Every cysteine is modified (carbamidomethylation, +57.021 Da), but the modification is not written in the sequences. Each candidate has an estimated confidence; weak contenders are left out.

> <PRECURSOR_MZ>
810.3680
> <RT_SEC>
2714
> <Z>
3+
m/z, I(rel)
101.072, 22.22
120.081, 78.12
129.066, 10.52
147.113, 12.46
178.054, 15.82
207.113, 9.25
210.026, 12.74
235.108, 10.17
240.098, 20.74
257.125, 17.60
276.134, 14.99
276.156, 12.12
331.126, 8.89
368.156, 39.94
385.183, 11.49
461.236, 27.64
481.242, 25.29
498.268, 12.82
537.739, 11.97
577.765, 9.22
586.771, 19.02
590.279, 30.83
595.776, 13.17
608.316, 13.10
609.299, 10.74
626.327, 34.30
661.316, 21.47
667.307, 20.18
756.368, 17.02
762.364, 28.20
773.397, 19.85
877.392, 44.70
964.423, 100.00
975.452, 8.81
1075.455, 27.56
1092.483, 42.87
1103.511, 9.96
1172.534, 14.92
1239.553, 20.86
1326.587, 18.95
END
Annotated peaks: 101.072 -> a1 | 120.081 -> imm(F) | 147.113 -> y1 | 207.113 -> int(FS-CO) | 235.108 -> int(FS) | 240.098 -> b2-NH3 | 257.125 -> b2 | 276.134 -> int(QF) | 276.156 -> y2 | 331.126 -> int(SDQ) | 368.156 -> b3-NH3 | 385.183 -> b3 | 461.236 -> y4 | 481.242 -> b4-NH3 | 498.268 -> b4 | 537.739 -> y10-H2O++ | 590.279 -> y5 | 608.316 -> b5-H2O | 609.299 -> b5-NH3 | 626.327 -> b5 | 661.316 -> y6 | 756.368 -> b6-NH3 | 762.364 -> y7 | 773.397 -> b6 | 877.392 -> y8 | 964.423 -> y9 | 975.452 -> b8 | 1075.455 -> y10-NH3 | 1092.483 -> y10 | 1103.511 -> b9 | 1172.534 -> b10-H2O | 1239.553 -> y11 | 1326.587 -> y12
Best hit: QQQLQFSDQSFQSDTAEGQEK (prob. 0.99)
Mods: none
Chemical formula: C101H153N29O41
Calculated mass: 2428.0779 Da
Matched intensity: 89%
Taxon: Homo sapiens
Precursor neutral mass: 2428.082 Da
Stretches of unproven order: S7-D8, G18-Q19

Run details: The sample was taken from Homo sapiens. Digestion enzyme: trypsin. The experiment used HCD for fragmentation.